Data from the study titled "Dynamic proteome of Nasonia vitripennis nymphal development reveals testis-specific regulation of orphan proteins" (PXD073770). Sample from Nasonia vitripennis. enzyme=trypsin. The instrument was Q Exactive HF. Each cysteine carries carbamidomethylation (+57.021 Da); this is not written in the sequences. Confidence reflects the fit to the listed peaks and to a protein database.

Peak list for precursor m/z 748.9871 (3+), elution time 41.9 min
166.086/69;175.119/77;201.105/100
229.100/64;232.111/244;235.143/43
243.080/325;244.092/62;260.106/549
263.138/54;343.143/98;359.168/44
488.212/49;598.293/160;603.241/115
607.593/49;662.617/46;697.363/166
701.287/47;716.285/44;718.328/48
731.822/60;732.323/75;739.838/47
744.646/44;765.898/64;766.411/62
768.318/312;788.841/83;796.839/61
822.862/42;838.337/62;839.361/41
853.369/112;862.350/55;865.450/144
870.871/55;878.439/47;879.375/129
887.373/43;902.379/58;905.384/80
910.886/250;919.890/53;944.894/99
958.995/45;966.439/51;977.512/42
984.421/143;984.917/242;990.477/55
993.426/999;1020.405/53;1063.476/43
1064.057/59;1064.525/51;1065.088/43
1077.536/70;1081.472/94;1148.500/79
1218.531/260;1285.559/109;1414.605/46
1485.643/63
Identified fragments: 166.09: y1 +F; 768.32: y6; 905.38: y7 +H; 1020.41: y8 +D; 1148.50: y9 +K; 1285.56: y10 +H; 1414.61: y11 +E; 1485.64: y12 +A; 879.38: y15++ +NSA; 944.89: y16++ +M; 993.43: y17++ +P; 662.62: y17+++; 260.11: b2 +VC; 887.37: y7-H2O; 870.87: y15-NH3++; 984.42: y17-H2O++; 984.92: y17-NH3++; 232.11: a2; 201.11: int. PM-CO; 229.10: int. PM; 244.09: int. NE; 343.14: int. PMN; 488.21: int. PFNE; 603.24: int. PFNED
Ranked matches: {"VCPMNSAAEHKDHPFNEDF": "99%"}
Modified residues: only the fixed ones | Precursor mass error: +1.3 ppm | Share of listed intensity explained: 54% | Bond coverage: 11 of 18 | Observed mass: 2243.939 Da